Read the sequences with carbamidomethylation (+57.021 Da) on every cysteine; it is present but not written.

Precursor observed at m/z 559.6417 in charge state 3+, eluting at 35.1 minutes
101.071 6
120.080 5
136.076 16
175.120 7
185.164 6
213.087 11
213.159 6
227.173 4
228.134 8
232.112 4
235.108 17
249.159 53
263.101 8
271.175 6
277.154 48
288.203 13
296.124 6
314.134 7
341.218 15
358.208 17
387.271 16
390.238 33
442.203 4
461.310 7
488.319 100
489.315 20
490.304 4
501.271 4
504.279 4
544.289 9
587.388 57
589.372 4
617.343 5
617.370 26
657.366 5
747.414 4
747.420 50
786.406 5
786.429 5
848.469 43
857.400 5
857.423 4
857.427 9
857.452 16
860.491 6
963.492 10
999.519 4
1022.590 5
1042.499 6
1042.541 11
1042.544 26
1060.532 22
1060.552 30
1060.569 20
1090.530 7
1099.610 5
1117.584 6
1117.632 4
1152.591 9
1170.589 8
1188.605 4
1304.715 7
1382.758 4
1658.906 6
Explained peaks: {"y4+": 488.32, "y5+": 587.39, "a2+": 249.16, "y6+": 747.42, "b2+": 277.15, "y7+": 848.47, "b3+": 390.24, "y9+": 1060.55, "b5+": 617.37, "b4+": 489.32, "y3+": 387.27, "immonium Y": 136.08, "int LVQ": 341.22, "y2+": 288.20, "y9-H2O+": 1042.54, "int PD": 213.09, "y8+": 963.49, "int VQ": 228.13, "y10-H2O+": 1170.59, "y1+": 175.12, "b9+": 1090.53, "a4+": 461.31, "int PDT": 314.13, "immonium Q": 101.07, "int LV": 213.16, "int PDT-H2O": 296.12, "int LV-CO": 185.16, "y2-NH3+": 271.18, "y10+": 1188.61, "y12-H2O+": 1382.76, "int IL": 227.17, "a5+": 589.37}
Top candidate: YILVQPDTCVTVIR
Certainty: 99%
Modified residues: only the fixed ones | Calculated mass: 1675.8967 Da | Precursor mass error: +3.9 ppm | Intensity explained: 71% | Backbone bonds with an ion: 12 of 13 | Observed mass: 1675.903 Da | Residues the ladder does not order: Y1-I2

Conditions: Sample species: Schistosoma haematobium. Peptides were generated by digestion with trypsin. Which instrument? TripleTOF 5600.